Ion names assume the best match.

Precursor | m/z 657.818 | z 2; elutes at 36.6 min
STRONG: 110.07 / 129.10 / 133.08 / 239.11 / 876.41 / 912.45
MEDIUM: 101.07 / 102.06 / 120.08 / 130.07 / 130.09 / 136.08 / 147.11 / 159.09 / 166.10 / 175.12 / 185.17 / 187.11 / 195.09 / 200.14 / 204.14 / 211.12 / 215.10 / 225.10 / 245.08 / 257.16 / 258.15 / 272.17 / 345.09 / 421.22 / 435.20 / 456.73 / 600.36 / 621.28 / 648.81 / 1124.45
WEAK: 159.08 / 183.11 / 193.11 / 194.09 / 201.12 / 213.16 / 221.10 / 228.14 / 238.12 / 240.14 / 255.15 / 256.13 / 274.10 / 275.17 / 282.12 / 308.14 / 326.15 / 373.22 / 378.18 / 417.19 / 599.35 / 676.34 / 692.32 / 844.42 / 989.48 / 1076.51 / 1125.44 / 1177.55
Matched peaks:
101.07,Imm-Q
110.07,Imm-H
129.10,y1-H2O
130.09,y1-NH3
147.11,y1
159.08,internal SA
159.09,Imm-W
183.11,internal SL-H2O
201.12,internal SL
211.12,a2
221.10,b2-H2O
238.12,internal PSA-H2O
239.11,b2
256.13,internal PSA
257.16,y2-H2O
258.15,y2-NH3
275.17,y2
308.14,b3-H2O
326.15,b3
378.18,y3
417.19,y4-H2O
421.22,b4-H2O
435.20,y4
621.28,y5
648.81,precursor-H2O++
676.34,b7-H2O
692.32,y6
876.41,y8
989.48,y9
1076.51,y10
1177.55,y11
Hits: {"HTSLPSAWGCQK": "99%"}
Modified residues: none
Chemical formula: C57H87N17O17S
Theoretical neutral mass: 1313.6187 Da
Share of listed intensity explained: 56%
Backbone bonds with an ion: 10 of 11
Source protein: Uncharacterized protein (KsCSTR_28180, Q1Q0T5)
Organism: Kuenenia stuttgartiensis
Precursor neutral mass: 1313.621 Da
Order not fixed by the main ion series: P5-S6

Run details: Species listed for the study: Candidatus Kuenenia stuttgartensis and Candidatus Brocadia sapporoensis. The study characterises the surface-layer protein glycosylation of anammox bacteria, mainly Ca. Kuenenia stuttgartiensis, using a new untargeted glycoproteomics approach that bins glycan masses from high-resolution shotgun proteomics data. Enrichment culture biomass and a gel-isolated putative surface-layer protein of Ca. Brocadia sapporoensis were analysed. Sample conditions: material: enrichment culture biomass. The peptides come from proteins digested with trypsin. The peptide ions were fragmented by HCD; the mass spectrometer was Q Exactive.